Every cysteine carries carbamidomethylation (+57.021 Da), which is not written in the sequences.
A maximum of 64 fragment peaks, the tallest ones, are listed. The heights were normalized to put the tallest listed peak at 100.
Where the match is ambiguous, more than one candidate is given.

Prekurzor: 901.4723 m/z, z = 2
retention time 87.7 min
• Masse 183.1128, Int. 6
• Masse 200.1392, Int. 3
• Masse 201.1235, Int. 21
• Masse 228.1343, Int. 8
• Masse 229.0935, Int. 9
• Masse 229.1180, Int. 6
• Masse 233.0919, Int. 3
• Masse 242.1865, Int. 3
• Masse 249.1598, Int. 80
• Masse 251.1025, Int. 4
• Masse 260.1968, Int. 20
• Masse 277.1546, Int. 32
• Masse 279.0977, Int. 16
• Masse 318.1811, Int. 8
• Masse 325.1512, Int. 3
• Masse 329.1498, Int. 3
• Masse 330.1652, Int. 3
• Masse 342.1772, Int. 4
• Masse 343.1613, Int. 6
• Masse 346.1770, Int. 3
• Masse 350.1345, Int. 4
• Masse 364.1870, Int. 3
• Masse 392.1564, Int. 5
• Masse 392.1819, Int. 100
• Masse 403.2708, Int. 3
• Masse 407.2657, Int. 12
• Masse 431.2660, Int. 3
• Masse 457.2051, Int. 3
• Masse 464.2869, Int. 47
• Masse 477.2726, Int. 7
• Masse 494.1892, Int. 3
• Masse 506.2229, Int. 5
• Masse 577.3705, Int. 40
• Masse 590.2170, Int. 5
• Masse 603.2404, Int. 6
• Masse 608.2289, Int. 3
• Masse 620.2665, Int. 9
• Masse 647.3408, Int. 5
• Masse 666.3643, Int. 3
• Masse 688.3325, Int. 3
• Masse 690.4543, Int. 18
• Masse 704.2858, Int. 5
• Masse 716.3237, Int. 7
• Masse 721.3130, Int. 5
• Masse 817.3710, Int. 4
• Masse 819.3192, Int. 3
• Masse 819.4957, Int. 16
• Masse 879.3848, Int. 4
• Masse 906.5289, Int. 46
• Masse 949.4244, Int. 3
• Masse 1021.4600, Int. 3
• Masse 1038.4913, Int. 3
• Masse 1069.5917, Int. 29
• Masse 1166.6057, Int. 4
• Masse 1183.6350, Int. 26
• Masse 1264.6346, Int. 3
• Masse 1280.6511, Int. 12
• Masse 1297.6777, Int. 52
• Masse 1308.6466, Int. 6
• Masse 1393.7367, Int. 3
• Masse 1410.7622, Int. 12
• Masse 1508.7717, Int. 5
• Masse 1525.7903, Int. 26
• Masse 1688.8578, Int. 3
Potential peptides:
* IYDINNYSEILGFLK (secure)
Chemical formula: C85H128N18O25
Explained intensity: 88%
Species: Entamoeba histolytica
Assignments:
• Masse 183.1128, Int. 6 (unknown)
• Masse 200.1392, Int. 3 (int(IN-CO))
• Masse 201.1235, Int. 21 (int(DI-CO))
• Masse 228.1343, Int. 8 (int(IN))
• Masse 229.0935, Int. 9 (int(NN))
• Masse 229.1180, Int. 6 (int(DI))
• Masse 233.0919, Int. 3 (int(YS-H2O))
• Masse 242.1865, Int. 3 (y2-H2O)
• Masse 249.1598, Int. 80 (a2)
• Masse 251.1025, Int. 4 (int(YS))
• Masse 260.1968, Int. 20 (y2)
• Masse 277.1546, Int. 32 (b2)
• Masse 279.0977, Int. 16 (int(YD))
• Masse 318.1811, Int. 8 (int(LGF))
• Masse 325.1512, Int. 3 (unknown)
• Masse 329.1498, Int. 3 (unknown)
• Masse 330.1652, Int. 3 (int(SEI))
• Masse 342.1772, Int. 4 (int(INN))
• Masse 343.1613, Int. 6 (int(DIN))
• Masse 346.1770, Int. 3 (unknown)
• Masse 350.1345, Int. 4 (unknown)
• Masse 364.1870, Int. 3 (a3)
• Masse 392.1564, Int. 5 (int(NNY))
• Masse 392.1819, Int. 100 (b3)
• Masse 403.2708, Int. 3 (unknown)
• Masse 407.2657, Int. 12 (y3)
• Masse 431.2660, Int. 3 (int(ILGF))
• Masse 457.2051, Int. 3 (int(DINN))
• Masse 464.2869, Int. 47 (y4)
• Masse 477.2726, Int. 7 (unknown)
• Masse 494.1892, Int. 3 (int(NYSE))
• Masse 506.2229, Int. 5 (int(YDIN))
• Masse 577.3705, Int. 40 (y5)
• Masse 590.2170, Int. 5 (unknown)
• Masse 603.2404, Int. 6 (unknown)
• Masse 608.2289, Int. 3 (unknown)
• Masse 620.2665, Int. 9 (unknown)
• Masse 647.3408, Int. 5 (unknown)
• Masse 666.3643, Int. 3 (unknown)
• Masse 688.3325, Int. 3 (unknown)
• Masse 690.4543, Int. 18 (y6)
• Masse 704.2858, Int. 5 (unknown)
• Masse 716.3237, Int. 7 (b6-NH3)
• Masse 721.3130, Int. 5 (unknown)
• Masse 817.3710, Int. 4 (unknown)
• Masse 819.3192, Int. 3 (unknown)
• Masse 819.4957, Int. 16 (y7)
• Masse 879.3848, Int. 4 (b7-NH3)
• Masse 906.5289, Int. 46 (y8)
• Masse 949.4244, Int. 3 (unknown)
• Masse 1021.4600, Int. 3 (unknown)
• Masse 1038.4913, Int. 3 (unknown)
• Masse 1069.5917, Int. 29 (y9)
• Masse 1166.6057, Int. 4 (y10-NH3)
• Masse 1183.6350, Int. 26 (y10)
• Masse 1264.6346, Int. 3 (unknown)
• Masse 1280.6511, Int. 12 (y11-NH3)
• Masse 1297.6777, Int. 52 (y11)
• Masse 1308.6466, Int. 6 (unknown)
• Masse 1393.7367, Int. 3 (y12-NH3)
• Masse 1410.7622, Int. 12 (y12)
• Masse 1508.7717, Int. 5 (y13-NH3)
• Masse 1525.7903, Int. 26 (y13)
• Masse 1688.8578, Int. 3 (y14)

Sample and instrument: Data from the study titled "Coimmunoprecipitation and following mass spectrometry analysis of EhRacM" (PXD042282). Source species: Entamoeba histolytica HM-1:IMSS. Proteolytic enzyme: trypsin. Instrument for these spectra: Orbitrap Fusion Lumos.